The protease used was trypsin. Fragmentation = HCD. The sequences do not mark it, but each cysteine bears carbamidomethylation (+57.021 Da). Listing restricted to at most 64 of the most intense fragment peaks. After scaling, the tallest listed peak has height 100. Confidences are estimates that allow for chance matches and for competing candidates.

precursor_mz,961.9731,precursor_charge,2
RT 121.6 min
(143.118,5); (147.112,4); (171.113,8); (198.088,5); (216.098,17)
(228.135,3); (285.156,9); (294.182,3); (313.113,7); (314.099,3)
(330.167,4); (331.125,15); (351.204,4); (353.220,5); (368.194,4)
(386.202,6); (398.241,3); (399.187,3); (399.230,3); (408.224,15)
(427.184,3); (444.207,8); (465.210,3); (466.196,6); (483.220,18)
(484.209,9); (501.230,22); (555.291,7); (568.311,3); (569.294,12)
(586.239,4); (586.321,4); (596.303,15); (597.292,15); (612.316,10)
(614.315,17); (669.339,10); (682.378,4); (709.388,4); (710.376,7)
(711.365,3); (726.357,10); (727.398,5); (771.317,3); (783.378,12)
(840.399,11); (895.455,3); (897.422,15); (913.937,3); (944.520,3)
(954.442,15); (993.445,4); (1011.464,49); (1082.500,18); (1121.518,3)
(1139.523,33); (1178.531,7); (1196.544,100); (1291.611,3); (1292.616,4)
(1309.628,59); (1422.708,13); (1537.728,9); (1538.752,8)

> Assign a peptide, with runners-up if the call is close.
GLNTDILGGAGGGGGGGGFGGFK (high)

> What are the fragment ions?
a2 = 143.118, y1 = 147.112, b2 = 171.113, internal NT-H2O = 198.088, internal NT = 216.098, internal LN = 228.135, b3 = 285.156, y2 = 294.182, internal NTD-H2O = 313.113, internal TDI = 330.167, internal NTD = 331.125, y3 = 351.204, b4-H2O = 368.194, b4 = 386.202, y4 = 408.224, internal LNTD = 444.207, b5-H2O = 483.220, b5-NH3 = 484.209, b5 = 501.230, y5 = 555.291, a6 = 586.321, b6-H2O = 596.303, b6-NH3 = 597.292, y6 = 612.316, b6 = 614.315, y7 = 669.339, b7-H2O = 709.388, b7-NH3 = 710.376, y8 = 726.357, b7 = 727.398, y9 = 783.378, y10 = 840.399, b10-NH3 = 895.455, y11 = 897.422, y12 = 954.442, y13 = 1011.464, y14 = 1082.500, y15 = 1139.523, y16 = 1196.544, y17 = 1309.628, y18 = 1422.708, y19 = 1537.728

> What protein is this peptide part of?
Uncharacterized protein (Bd0149, Q6MRD8, Bdellovibrio bacteriovorus), residues 407 to 429.